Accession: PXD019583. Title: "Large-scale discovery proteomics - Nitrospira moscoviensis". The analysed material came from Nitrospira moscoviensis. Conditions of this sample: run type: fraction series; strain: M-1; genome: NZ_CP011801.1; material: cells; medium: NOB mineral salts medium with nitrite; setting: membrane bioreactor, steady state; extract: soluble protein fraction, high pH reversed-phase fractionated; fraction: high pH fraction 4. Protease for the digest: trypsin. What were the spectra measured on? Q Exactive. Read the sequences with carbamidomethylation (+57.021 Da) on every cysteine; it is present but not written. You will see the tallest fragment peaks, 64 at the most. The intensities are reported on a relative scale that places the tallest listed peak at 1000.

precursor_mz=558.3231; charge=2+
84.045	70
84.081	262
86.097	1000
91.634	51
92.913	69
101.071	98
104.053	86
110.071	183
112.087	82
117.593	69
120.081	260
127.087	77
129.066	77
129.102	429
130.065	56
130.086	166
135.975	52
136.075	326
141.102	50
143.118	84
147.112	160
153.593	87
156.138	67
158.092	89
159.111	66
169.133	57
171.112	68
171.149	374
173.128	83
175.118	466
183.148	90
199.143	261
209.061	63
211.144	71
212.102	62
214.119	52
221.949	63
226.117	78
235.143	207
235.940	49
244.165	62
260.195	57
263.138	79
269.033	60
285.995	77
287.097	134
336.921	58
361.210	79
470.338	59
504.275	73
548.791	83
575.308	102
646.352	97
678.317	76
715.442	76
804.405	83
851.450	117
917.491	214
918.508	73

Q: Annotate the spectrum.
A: 175.118 (y1), 504.275 (y4), 575.308 (y5), 646.352 (y6), 917.491 (y9), 199.143 (b2), 158.092 (y1-17), 171.149 (a2), 86.097 (imm. L/I), 112.087 (imm. R-17)

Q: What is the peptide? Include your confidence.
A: VVLGTAALTDR, firm

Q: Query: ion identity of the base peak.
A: It is imm. L/I at m/z 86.097: the immonium ion of leucine or isoleucine.

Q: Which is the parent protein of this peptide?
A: 1-(5-phosphoribosyl)-5-[(5-phosphoribosylamino)methylideneamino] imidazole-4-carboxamide isomerase (hisA, A0A0K2G9K1), residues 100 to 110.